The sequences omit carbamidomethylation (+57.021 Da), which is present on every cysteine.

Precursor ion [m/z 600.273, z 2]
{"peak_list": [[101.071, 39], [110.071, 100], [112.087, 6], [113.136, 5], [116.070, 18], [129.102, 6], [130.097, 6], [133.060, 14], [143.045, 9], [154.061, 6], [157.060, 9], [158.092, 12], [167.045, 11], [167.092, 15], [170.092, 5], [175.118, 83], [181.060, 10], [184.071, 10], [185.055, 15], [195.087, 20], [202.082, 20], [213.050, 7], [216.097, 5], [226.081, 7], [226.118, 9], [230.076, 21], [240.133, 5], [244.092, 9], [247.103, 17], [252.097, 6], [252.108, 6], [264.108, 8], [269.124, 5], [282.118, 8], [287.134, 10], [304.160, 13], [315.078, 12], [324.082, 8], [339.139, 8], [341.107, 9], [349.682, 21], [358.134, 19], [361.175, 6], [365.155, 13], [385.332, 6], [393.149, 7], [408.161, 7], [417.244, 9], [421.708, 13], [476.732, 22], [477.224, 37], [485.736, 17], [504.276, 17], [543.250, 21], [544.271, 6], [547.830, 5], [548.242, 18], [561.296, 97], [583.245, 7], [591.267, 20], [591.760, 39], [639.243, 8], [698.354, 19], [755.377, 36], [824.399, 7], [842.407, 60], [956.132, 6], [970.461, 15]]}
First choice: NDQSGHGSIER (99%)
Modifications: none; Calculated monoisotopic mass: 1198.5327 Da; Matched intensity: 76%; Bonds covered: 10 of 10; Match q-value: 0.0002
Explained peaks: 175.118 = y1 | 304.160 = y2 | 417.244 = y3 | 504.276 = y4 | 561.296 = y5 | 698.354 = y6 | 349.682 = y6²⁺ | 755.377 = y7 | 842.407 = y8 | 421.708 = y8²⁺ | 970.461 = y9 | 485.736 = y9²⁺ | 543.250 = y10²⁺ | 230.076 = b2 | 358.134 = b3 | 639.243 = b6 | 158.092 = y1-NH3 | 287.134 = y2-NH3 | 544.271 = y5-NH3 | 824.399 = y8-H2O | 476.732 = y9-H2O²⁺ | 477.224 = y9-NH3²⁺ | 213.050 = b2-NH3 | 341.107 = b3-NH3 | 202.082 = a2 | 591.267 = precursor-H2O²⁺ | 591.760 = precursor-NH3²⁺ | 167.092 = internal GH-CO | 195.087 = internal GH | 216.097 = internal QS | 244.092 = internal DQ | 252.108 = internal GHG | 264.108 = internal SGH-H2O | 282.118 = internal SGH | 339.139 = internal SGHG | 101.071 = immonium Q | 110.071 = immonium H | 112.087 = immonium R-NH3

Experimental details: The sample originates from Brugia malayi. Sample conditions: material: whole worms; time: adult male; treatment: PNGase F deglycosylation in 18O water; extract: total tryptic peptides (no enrichment). Proteins were digested with trypsin. Run on Q Exactive.